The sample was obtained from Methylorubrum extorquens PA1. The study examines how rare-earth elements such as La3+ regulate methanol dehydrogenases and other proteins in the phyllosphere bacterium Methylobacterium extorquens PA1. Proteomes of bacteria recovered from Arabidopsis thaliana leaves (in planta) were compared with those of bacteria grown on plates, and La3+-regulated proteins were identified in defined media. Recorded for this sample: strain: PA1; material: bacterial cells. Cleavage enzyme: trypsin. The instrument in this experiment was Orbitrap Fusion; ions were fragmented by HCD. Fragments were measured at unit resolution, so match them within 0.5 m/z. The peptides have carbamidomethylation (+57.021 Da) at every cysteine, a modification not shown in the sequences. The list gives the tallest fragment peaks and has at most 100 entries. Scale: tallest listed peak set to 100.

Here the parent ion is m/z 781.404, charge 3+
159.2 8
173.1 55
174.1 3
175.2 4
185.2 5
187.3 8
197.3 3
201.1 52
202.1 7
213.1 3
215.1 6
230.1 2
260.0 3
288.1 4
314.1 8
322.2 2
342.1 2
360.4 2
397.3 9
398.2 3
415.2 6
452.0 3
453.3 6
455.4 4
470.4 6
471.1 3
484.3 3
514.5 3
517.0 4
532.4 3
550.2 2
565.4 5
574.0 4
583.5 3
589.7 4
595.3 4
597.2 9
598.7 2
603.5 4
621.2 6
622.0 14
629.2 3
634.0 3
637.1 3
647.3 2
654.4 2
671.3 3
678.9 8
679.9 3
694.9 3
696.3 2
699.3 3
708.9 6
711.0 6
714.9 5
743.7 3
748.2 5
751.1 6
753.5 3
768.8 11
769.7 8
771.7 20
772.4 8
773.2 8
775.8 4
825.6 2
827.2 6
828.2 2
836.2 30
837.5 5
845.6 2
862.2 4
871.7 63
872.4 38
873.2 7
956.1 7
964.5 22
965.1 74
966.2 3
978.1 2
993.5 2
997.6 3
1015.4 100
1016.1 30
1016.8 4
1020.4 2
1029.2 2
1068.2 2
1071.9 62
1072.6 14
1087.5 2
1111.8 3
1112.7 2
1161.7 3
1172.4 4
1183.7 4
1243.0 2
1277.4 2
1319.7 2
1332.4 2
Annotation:
ion	m/z
y2	322.2
y5	597.2
y11(2+)	678.9
y13(2+)	771.7
y14(2+)	836.2
y15(2+)	871.7
y17(2+)	1015.4
y18(2+)	1071.9
b2	201.1
b3	314.1
b4	415.2
b4-H2O	397.3
a2	173.1
y16(2+) or y8-NH3	964.5
imm(W)	159.2
b4-H2O M+1	398.2
Candidate: TVITWAENADIFRDIGFAFR
Posterior probability: 0.99
Also possible: none in contention
Formula: C109H160N28O30 | Theoretical neutral mass: 2341.1855 Da | Explained intensity: 49% | Protein match: Cobaltochelatase subunit CobS (cobS, A0A1S1NV46) | Residues: 271-290 | Taxon: Methylorubrum extorquens | Observed mass: 2341.190 Da | Order not fixed by the main ion series: T1-V2, N8-A9, D10-I15, G16-A18, F19-R20